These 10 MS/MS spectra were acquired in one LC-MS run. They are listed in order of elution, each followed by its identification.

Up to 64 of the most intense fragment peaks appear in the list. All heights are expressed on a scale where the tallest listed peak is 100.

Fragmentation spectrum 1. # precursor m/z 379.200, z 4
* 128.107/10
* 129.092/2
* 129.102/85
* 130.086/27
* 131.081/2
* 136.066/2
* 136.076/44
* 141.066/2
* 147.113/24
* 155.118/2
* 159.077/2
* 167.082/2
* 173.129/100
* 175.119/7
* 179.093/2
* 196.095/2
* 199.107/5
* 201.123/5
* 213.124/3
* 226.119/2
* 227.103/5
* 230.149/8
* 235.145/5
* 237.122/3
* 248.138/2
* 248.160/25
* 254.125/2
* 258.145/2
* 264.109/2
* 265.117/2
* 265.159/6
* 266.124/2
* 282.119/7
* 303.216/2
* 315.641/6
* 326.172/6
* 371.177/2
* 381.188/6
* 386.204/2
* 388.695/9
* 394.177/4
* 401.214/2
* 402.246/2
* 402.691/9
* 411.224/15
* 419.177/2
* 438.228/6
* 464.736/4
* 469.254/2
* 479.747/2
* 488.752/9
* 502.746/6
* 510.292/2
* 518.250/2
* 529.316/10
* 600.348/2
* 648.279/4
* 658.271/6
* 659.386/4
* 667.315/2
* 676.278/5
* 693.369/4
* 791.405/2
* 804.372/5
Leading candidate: SIKEGAHGSHVYTK (confidence 0.99)
Modified residues: none
Molecular formula: C66H104N20O21
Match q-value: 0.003
Peak identities: 147.113 y1; 248.160 y2; 411.224 y3; 510.292 y4; 791.405 y7; 464.736 y8^2; 201.123 b2; 258.145 b5^2; 502.746 b10^2; 129.102 y1-18; 130.086 y1-17; 230.149 y2-18; 173.129 a2; 237.122 internal YT-28; 264.109 internal HGS-18; 265.117 internal YT; 266.124 internal GAH; 282.119 internal HGS; 381.188 internal GSHV; 386.204 internal KEGA; 419.177 internal HGSH; 136.076 imm Y

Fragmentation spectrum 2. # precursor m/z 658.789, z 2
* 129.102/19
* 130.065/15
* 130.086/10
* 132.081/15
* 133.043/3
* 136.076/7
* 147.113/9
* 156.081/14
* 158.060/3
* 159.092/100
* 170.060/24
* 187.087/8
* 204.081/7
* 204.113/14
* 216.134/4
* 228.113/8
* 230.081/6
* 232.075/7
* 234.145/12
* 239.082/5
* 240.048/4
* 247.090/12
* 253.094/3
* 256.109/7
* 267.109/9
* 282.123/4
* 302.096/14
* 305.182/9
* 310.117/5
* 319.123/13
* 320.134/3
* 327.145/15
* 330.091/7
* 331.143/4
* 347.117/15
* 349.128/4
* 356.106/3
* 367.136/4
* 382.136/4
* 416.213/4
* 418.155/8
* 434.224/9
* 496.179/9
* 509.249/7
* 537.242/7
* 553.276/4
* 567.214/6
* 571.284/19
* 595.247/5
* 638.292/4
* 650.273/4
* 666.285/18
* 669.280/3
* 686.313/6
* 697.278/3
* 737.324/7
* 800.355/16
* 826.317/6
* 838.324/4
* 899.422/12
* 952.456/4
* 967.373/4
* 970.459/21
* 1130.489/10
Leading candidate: WC[Carbamidomethyl]AVNDHEASK (confidence 0.99)
Modified residues: carbamidomethylation on C2
Molecular formula: C55H81N17O19S
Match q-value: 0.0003
Peak identities: 147.113 y1; 234.145 y2; 305.182 y3; 434.224 y4; 571.284 y5; 686.313 y6; 800.355 y7; 899.422 y8; 970.459 y9; 1130.489 y10; 347.117 b2; 418.155 b3; 129.102 y1-18; 130.086 y1-17; 216.134 y2-18; 416.213 y4-18; 553.276 y5-18; 669.280 y6-17; 952.456 y9-18; 319.123 a2; 650.273 precursor-17^2; 204.081 internal C[Carbamidomethyl]A-28; 232.075 internal C[Carbamidomethyl]A; 253.094 internal DH; 267.109 internal HE; 331.143 internal C[Carbamidomethyl]AV; 367.136 internal NDH; 382.136 internal DHE; 496.179 internal NDHE; 133.043 imm C(cam); 159.092 imm W

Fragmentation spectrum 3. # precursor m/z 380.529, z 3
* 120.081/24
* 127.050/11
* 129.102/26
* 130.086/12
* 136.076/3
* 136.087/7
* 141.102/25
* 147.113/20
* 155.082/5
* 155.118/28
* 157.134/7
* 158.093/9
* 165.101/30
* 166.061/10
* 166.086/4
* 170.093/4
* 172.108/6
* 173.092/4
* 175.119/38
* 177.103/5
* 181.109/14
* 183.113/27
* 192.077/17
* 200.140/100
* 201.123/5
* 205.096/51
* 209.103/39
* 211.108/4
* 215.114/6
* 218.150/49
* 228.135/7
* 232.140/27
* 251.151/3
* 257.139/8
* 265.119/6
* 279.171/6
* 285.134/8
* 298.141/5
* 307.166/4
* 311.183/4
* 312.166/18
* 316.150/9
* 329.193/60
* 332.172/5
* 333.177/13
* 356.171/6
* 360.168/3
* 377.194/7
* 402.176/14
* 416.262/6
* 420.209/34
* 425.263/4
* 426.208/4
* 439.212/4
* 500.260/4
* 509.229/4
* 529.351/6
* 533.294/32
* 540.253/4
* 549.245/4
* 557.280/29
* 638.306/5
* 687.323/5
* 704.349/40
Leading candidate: NIAHFGGNPGR (confidence 0.99)
Modified residues: none
Molecular formula: C49H74N18O14
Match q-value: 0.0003
Peak identities: 175.119 y1; 232.140 y2; 329.193 y3; 165.101 y3^2; 500.260 y5; 557.280 y6; 704.349 y7; 228.135 b2; 158.093 y1-17; 215.114 y2-17; 311.183 y3-18; 312.166 y3-17; 426.208 y4-17; 540.253 y6-17; 687.323 y7-17; 211.108 b2-17; 200.140 a2; 155.082 internal PG; 177.103 internal FG-28; 181.109 internal AH-28; 205.096 internal FG; 209.103 internal AH; 257.139 internal HF-28; 285.134 internal HF; 356.171 internal AHF; 120.081 imm F

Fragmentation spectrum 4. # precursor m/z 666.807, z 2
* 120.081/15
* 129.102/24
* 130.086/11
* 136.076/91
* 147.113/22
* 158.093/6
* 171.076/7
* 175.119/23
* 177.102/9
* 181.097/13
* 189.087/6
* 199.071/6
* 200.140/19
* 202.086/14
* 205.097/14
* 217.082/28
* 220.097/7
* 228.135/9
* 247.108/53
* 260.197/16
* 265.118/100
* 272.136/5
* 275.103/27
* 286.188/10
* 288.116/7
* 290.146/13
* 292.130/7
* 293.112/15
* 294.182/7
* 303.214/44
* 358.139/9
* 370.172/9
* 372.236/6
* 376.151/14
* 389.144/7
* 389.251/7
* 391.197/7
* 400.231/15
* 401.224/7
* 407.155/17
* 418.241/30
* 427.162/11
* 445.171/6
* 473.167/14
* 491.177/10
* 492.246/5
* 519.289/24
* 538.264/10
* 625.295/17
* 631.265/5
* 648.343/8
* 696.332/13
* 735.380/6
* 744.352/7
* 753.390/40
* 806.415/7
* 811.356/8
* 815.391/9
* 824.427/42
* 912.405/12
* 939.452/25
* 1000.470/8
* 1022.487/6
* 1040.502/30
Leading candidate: EYTDASFTDRK (confidence 0.99)
Modified residues: none
Molecular formula: C57H85N15O22
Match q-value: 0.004
Peak identities: 147.113 y1; 303.214 y2; 418.241 y3; 519.289 y4; 753.390 y6; 824.427 y7; 939.452 y8; 1040.502 y9; 293.112 b2; 129.102 y1-18; 130.086 y1-17; 286.188 y2-17; 400.231 y3-18; 648.343 y5-18; 735.380 y6-18; 806.415 y7-18; 1022.487 y9-18; 275.103 b2-18; 376.151 b3-18; 491.177 b4-18; 265.118 a2; 189.087 internal TD-28; 199.071 internal TD-18; 217.082 internal TD; 272.136 internal DR; 120.081 imm F; 136.076 imm Y

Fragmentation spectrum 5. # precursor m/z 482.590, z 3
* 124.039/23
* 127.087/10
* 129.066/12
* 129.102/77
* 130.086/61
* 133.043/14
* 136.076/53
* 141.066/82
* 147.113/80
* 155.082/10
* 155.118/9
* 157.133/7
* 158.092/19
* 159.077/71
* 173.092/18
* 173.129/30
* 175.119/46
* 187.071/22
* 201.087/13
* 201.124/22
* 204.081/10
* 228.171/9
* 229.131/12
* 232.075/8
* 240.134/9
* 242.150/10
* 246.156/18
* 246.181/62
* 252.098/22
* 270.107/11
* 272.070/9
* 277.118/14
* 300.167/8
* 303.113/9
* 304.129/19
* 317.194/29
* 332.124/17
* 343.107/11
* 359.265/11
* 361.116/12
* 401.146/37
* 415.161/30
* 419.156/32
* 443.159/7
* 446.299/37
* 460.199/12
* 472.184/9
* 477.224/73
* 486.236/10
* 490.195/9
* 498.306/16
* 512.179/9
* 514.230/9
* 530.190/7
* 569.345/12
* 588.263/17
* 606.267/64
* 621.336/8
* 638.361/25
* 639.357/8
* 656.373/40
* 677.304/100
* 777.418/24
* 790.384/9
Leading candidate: KQLGAASIAEC[Carbamidomethyl]AAR (confidence 0.99)
Modified residues: carbamidomethylation on C11
Molecular formula: C59H104N20O20S
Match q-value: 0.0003
Peak identities: 175.119 y1; 246.156 y2; 317.194 y3; 477.224 y4; 606.267 y5; 677.304 y6; 790.384 y7; 498.306 b5; 569.345 b6; 656.373 b7; 158.092 y1-17; 229.131 y2-17; 300.167 y3-17; 460.199 y4-17; 240.134 b2-17; 638.361 b7-18; 242.150 internal LGA; 303.113 internal C[Carbamidomethyl]AA; 343.107 internal AEC[Carbamidomethyl]-18; 361.116 internal AEC[Carbamidomethyl]; 133.043 imm C(cam)

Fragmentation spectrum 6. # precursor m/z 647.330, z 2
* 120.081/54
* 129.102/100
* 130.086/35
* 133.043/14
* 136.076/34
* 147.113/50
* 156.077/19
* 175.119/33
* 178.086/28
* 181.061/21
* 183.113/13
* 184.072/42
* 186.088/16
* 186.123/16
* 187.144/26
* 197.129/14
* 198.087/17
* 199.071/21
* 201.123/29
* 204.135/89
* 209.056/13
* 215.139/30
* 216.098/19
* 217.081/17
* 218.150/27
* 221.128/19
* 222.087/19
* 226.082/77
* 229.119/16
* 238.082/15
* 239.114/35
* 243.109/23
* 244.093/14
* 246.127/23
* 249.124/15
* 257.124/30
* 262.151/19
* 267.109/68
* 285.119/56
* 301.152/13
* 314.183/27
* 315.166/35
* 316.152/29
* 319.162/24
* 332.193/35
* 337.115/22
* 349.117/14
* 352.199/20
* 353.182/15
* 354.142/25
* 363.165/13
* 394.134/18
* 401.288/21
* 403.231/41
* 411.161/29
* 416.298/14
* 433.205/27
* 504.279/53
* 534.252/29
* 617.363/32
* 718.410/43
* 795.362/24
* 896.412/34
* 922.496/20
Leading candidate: ENQGFTLTAQGK (confidence 0.90)
Modified residues: none
Molecular formula: C55H88N16O20
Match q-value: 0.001
Peak identities: 147.113 y1; 204.135 y2; 332.193 y3; 403.231 y4; 504.279 y5; 617.363 y6; 718.410 y7; 922.496 y9; 244.093 b2; 129.102 y1-18; 130.086 y1-17; 186.123 y2-18; 314.183 y3-18; 315.166 y3-17; 226.082 b2-18; 354.142 b3-18; 411.161 b4-18; 216.098 a2; 257.124 internal AQG; 301.152 internal TAQ; 120.081 imm F

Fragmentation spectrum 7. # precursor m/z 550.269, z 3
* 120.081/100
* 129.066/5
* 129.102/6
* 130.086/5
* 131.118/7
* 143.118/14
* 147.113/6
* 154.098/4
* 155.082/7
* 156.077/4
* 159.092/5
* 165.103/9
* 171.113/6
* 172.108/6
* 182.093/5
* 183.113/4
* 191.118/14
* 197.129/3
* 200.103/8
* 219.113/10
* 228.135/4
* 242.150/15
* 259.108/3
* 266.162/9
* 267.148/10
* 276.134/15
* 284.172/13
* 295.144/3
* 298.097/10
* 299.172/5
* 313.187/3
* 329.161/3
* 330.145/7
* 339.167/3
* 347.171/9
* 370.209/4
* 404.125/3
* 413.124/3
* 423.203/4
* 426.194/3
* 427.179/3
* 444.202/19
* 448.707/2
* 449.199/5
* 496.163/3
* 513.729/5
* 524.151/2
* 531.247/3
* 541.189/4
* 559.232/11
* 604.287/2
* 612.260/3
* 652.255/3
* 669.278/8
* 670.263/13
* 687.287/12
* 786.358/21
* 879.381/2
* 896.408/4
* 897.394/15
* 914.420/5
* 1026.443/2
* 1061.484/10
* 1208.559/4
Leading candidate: AGLQAFFQVQDC[Carbamidomethyl]HK (confidence 0.99)
Modified residues: carbamidomethylation on C12
Molecular formula: C73H109N21O21S
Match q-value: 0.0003
Peak identities: 147.113 y1; 284.172 y2; 444.202 y3; 559.232 y4; 687.287 y5; 786.358 y6; 914.420 y7; 1061.484 y8; 531.247 y8^2; 1208.559 y9; 129.066 b2; 242.150 b3; 370.209 b4; 129.102 y1-18; 130.086 y1-17; 266.162 y2-18; 267.148 y2-17; 426.194 y3-18; 427.179 y3-17; 669.278 y5-18; 670.263 y5-17; 896.408 y7-18; 897.394 y7-17; 448.707 y7-18^2; 449.199 y7-17^2; 143.118 internal GL-28; 171.113 internal GL; 172.108 internal QA-28; 191.118 internal AF-28; 200.103 internal QA; 219.113 internal AF; 228.135 internal QV; 276.134 internal FQ; 295.144 internal FF; 298.097 internal C[Carbamidomethyl]H; 299.172 internal GLQ; 313.187 internal LQA; 347.171 internal QAF; 404.125 internal QDC[Carbamidomethyl]; 413.124 internal DC[Carbamidomethyl]H; 423.203 internal FFQ; 120.081 imm F

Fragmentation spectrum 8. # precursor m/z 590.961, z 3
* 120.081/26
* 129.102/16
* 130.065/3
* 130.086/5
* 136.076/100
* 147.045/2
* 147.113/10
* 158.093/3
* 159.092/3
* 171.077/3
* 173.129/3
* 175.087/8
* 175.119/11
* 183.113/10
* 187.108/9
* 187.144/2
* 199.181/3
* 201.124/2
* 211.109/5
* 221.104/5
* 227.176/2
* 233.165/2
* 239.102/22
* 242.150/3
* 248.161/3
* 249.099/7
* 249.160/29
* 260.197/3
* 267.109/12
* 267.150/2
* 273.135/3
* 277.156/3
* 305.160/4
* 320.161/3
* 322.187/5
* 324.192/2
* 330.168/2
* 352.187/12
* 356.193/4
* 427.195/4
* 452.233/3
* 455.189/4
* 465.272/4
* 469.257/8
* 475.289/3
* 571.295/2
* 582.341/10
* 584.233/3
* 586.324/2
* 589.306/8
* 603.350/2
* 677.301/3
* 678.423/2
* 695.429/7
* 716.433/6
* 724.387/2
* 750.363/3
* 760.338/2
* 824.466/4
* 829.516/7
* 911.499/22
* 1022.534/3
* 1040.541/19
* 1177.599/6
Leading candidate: YLSTEHESELLFFR (confidence 0.99)
Modified residues: none
Molecular formula: C82H119N19O25
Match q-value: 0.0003
Peak identities: 175.119 y1; 322.187 y2; 469.257 y3; 582.341 y4; 695.429 y5; 824.466 y6; 911.499 y7; 1040.541 y8; 1177.599 y9; 589.306 y9^2; 277.156 b2; 158.093 y1-17; 305.160 y2-17; 452.233 y3-17; 1022.534 y8-18; 249.160 a2; 173.129 internal LS-28; 183.113 internal LS-18; 199.181 internal LL-28; 201.124 internal LS; 227.176 internal LL; 249.099 internal EH-18; 267.109 internal EH; 330.168 internal SEL; 455.189 internal STEH; 120.081 imm F; 136.076 imm Y

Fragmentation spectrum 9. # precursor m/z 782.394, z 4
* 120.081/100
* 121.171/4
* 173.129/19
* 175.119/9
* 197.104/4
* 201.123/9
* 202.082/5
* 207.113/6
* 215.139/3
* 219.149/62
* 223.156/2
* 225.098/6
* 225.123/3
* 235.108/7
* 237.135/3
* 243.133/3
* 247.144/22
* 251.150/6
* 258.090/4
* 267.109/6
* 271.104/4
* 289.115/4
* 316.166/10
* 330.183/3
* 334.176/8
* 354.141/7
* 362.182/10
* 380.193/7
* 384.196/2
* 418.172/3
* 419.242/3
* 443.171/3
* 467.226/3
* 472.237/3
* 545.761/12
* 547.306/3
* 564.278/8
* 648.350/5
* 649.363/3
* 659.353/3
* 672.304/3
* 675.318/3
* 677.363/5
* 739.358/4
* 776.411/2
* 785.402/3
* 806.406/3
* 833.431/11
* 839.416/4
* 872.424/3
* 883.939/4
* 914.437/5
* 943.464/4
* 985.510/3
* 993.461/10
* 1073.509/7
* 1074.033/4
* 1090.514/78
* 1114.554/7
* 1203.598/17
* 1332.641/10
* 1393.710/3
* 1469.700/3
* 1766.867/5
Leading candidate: VFSLSNSFVHLEPLSHELPC[Carbamidomethyl]GQTQMIR (confidence 0.99)
Modified residues: carbamidomethylation on C20
Molecular formula: C138H216N38O41S2
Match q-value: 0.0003
Peak identities: 175.119 y1; 419.242 y3; 547.306 y4; 648.350 y5; 776.411 y6; 833.431 y7; 993.461 y8; 1090.514 y9; 545.761 y9^2; 1203.598 y10; 1332.641 y11; 1469.700 y12; 1766.867 y15; 883.939 y15^2; 247.144 b2; 334.176 b3; 380.193 y6-17^2; 1114.554 y19-17^2; 316.166 b3-18; 219.149 a2; 173.129 internal SL-28; 197.104 internal SH-28; 201.123 internal SL; 202.082 internal SN; 207.113 internal FS-28; 215.139 internal LE-28; 223.156 internal HL-28; 225.098 internal SH; 225.123 internal LE-18; 235.108 internal FS; 237.135 internal VH; 243.133 internal LE; 251.150 internal HL; 258.090 internal PC[Carbamidomethyl]; 267.109 internal HE; 271.104 internal SNS-18; 289.115 internal SNS; 354.141 internal SHE; 443.171 internal PC[Carbamidomethyl]GQ; 467.226 internal LSHE; 564.278 internal PLSHE; 677.363 internal PLSHEL; 120.081 imm F

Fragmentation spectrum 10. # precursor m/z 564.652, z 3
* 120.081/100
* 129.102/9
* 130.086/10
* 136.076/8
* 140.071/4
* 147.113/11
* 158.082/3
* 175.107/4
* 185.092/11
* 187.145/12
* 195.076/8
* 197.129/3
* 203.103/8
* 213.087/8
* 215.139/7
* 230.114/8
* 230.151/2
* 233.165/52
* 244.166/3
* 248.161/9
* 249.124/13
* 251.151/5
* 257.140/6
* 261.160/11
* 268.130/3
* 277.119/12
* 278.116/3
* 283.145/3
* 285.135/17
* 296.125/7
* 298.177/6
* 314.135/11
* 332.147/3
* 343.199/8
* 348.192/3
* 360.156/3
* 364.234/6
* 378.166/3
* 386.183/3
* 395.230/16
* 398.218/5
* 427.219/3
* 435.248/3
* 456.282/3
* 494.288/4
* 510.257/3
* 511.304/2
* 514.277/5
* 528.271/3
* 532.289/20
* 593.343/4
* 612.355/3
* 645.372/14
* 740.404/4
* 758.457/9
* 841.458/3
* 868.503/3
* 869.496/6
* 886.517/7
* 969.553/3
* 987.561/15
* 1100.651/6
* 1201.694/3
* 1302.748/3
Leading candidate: LFETTLTQILHFTK (confidence 0.99)
Modified residues: none
Molecular formula: C80H126N18O22
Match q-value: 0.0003
Peak identities: 147.113 y1; 248.161 y2; 395.230 y3; 532.289 y4; 645.372 y5; 758.457 y6; 886.517 y7; 987.561 y8; 494.288 y8^2; 1100.651 y9; 1201.694 y10; 1302.748 y11; 261.160 b2; 129.102 y1-18; 130.086 y1-17; 230.151 y2-18; 514.277 y4-18; 868.503 y7-18; 869.496 y7-17; 435.248 y7-17^2; 969.553 y8-18; 233.165 a2; 175.107 internal TT-28; 185.092 internal TT-18; 187.145 internal TL-28; 197.129 internal TL-18; 203.103 internal TT; 215.139 internal TL; 230.114 internal TQ; 249.124 internal FT; 251.151 internal LH; 257.140 internal HF-28; 277.119 internal FE; 285.135 internal HF; 314.135 internal ETT-18; 332.147 internal ETT; 343.199 internal LTQ; 360.156 internal FET-18; 364.234 internal ILH; 378.166 internal FET; 386.183 internal HFT; 398.218 internal LHF; 456.282 internal LTQI; 511.304 internal ILHF; 120.081 imm F

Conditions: Protein digestion was performed with trypsin. Spectra were recorded on Q Exactive using HCD fragmentation.